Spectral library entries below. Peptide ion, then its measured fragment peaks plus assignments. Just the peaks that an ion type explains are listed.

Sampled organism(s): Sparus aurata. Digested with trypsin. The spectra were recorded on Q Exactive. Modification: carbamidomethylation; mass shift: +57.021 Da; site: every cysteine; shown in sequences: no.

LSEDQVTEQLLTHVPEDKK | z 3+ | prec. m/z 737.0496
#1 1048.518[27.7] (y18^2)
#2 1005.008[23.0] (y17^2)
#3 953.501[29.6] (y8)
#4 940.485[23.6] (y16^2)
#5 852.451[18.4] (y7)
#6 818.943[31.6] (y14^2)
#7 769.410[44.8] (y13^2)
#8 715.396[18.8] (y6)
#9 616.326[100.0] (y5)
#10 359.152[16.2] (int. TEQ)
#11 341.143[18.6] (int. TEQ-H2O)
#12 312.153[28.4] (b3-H2O)
#13 275.206[49.8] (y2)
#14 201.122[89.3] (b2)
#15 183.112[34.6] (b2-H2O)
#16 173.127[41.2] (a2)
Estimated probability: 0.99

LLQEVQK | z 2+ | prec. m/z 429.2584
#1 744.420[5.7] (y6)
#2 631.337[12.7] (y5)
#3 614.310[9.4] (y5-NH3)
#4 613.327[4.9] (y5-H2O)
#5 503.279[5.1] (y4)
#6 485.269[1.7] (y4-H2O)
#7 374.237[5.6] (y3)
#8 371.190[2.0] (int. LQE)
#9 357.175[3.8] (int. QEV)
#10 339.164[2.7] (int. QEV-H2O)
#11 307.167[2.3] (y5-H2O^2)
#12 275.170[6.1] (y2)
#13 258.143[7.4] (y2-NH3)
#14 258.107[3.5] (int. QE)
#15 257.159[4.2] (y2-H2O)
#16 242.148[2.9] (int. LQ)
#17 240.096[1.6] (int. QE-H2O)
#18 228.133[3.5] (int. VQ)
#19 227.174[6.8] (b2)
#20 199.179[36.3] (a2)
#21 147.112[8.4] (y1)
#22 130.086[4.9] (y1-NH3)
#23 129.102[14.2] (y1-H2O)
#24 102.055[3.2] (E immonium)
#25 101.071[10.8] (Q immonium)
#26 86.097[100.0] (L/I immonium)
#27 84.081[15.4] (K-NH3 immonium)
#28 84.044[6.4] (E-H2O immonium)
#29 72.081[30.4] (V immonium)
Estimated probability: 0.99

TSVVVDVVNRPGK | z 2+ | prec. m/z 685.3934
#1 1082.625[43.8] (y10)
#2 983.557[88.9] (y9)
#3 884.490[99.5] (y8)
#4 769.463[47.8] (y7)
#5 670.395[43.4] (y6)
#6 571.328[23.4] (y5)
#7 541.817[13.5] (y10^2)
#8 387.221[41.8] (b4)
#9 369.210[13.7] (b4-H2O)
#10 359.227[15.1] (a4)
#11 314.169[12.9] (int. VVD)
#12 301.185[15.5] (y3)
#13 288.154[70.6] (b3)
#14 270.143[100.0] (b3-H2O)
#15 204.133[25.0] (y2)
#16 199.143[23.1] (int. VV)
#17 189.086[31.4] (b2)
#18 187.107[11.1] (y2-NH3)
#19 171.148[19.4] (int. VV-CO)
#20 171.075[16.9] (b2-H2O)
#21 155.081[10.5] (int. PG)
#22 147.112[26.6] (y1)
#23 130.086[18.5] (y1-NH3)
#24 129.102[37.0] (y1-H2O)
Estimated probability: 0.99

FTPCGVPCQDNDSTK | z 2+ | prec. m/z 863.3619
#1 1477.593[6.2] (y13)
#2 1380.557[3.5] (y12)
#3 1220.514[15.0] (y11)
#4 1064.426[100.0] (y9)
#5 1047.410[4.5] (y9-NH3)
#6 1046.411[4.1] (y9-H2O)
#7 790.320[3.2] (y7-NH3)
#8 739.303[22.8] (y13^2)
#9 730.245[5.1] (int. PCQDND)
#10 679.288[5.2] (y6)
#11 644.285[8.3] (b6-H2O)
#12 564.261[6.7] (y5)
#13 545.212[3.2] (b5-H2O)
#14 532.716[8.8] (y9^2)
#15 414.178[29.5] (int. PCGV)
#16 335.191[4.7] (y3)
#17 317.126[4.5] (int. CGV)
#18 315.110[32.4] (int. PCG)
#19 258.089[21.3] (int. PC)
#20 249.122[4.6] (b2)
#21 230.095[10.0] (int. PC-CO)
#22 221.127[10.4] (a2)
#23 147.112[7.1] (y1)
#24 130.086[3.9] (y1-NH3)
#25 129.101[9.2] (y1-H2O)
#26 120.080[7.7] (F immonium)
Estimated probability: 0.99

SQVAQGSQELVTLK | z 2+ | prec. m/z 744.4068
#1 1272.708[8.4] (y12)
#2 1173.641[22.0] (y11)
#3 1102.606[9.8] (y10)
#4 1085.578[9.0] (y10-NH3)
#5 974.545[25.9] (y9)
#6 917.526[5.8] (y8)
#7 702.434[2.7] (y6)
#8 573.394[5.1] (y5)
#9 460.311[7.9] (y4)
#10 402.159[2.8] (int. GSQE)
#11 386.201[7.2] (b4)
#12 369.175[2.8] (b4-NH3)
#13 361.242[16.2] (y3)
#14 315.164[32.3] (b3)
#15 299.170[3.8] (int. QVA)
#16 298.138[2.9] (b3-NH3)
#17 260.195[14.3] (y2)
#18 228.133[3.5] (int. QV)
#19 216.097[100.0] (b2)
#20 215.138[2.9] (int. TL)
#21 200.102[3.7] (int. AQ)
#22 199.070[8.5] (b2-NH3)
#23 198.086[3.1] (b2-H2O)
#24 188.102[3.0] (a2)
#25 171.112[4.4] (int. VA)
#26 147.112[17.7] (y1)
#27 130.086[7.3] (y1-NH3)
#28 129.102[14.0] (y1-H2O)
Estimated probability: 0.99